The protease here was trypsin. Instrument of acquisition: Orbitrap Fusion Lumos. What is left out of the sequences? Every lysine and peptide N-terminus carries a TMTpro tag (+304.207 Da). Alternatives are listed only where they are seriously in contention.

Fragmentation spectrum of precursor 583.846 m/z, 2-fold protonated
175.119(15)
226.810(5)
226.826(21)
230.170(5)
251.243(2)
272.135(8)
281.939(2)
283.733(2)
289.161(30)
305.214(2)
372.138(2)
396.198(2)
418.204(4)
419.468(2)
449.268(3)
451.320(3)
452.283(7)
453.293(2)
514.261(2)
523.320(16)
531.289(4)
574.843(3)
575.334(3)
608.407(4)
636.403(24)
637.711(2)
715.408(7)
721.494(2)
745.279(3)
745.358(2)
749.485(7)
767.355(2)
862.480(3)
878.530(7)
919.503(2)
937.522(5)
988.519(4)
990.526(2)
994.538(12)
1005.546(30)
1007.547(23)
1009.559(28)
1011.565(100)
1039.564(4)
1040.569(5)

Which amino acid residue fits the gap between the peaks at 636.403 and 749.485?
Difference 113.082, in line with leucine or isoleucine (L/I) (residue mass 113.084).

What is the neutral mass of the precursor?
Computed: 1165.677 Da. Method: (m/z − 1.00728) × 2.

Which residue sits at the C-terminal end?
R, that is, arginine.

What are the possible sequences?
* FALIENR | firm, 99%

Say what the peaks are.
y2 289.161, b3 636.403, b2 523.320, y1 175.119, y2-NH3 272.135, b4 749.485, y6 715.408, b5 878.530, b1 452.283, y3 418.204, a3 608.407, y4 531.289, precursor-H2O^2+ 574.843, precursor-NH3^2+ 575.334, a4 721.494, intact tag 305.214, y4-NH3 514.261

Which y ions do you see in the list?
y1, y2, y3, y4 and y6.

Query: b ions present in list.
b1, b2, b3, b4 and b5.

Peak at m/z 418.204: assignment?
m/z 418.204 = y3; the last 3 residues (ENR), charge 1+.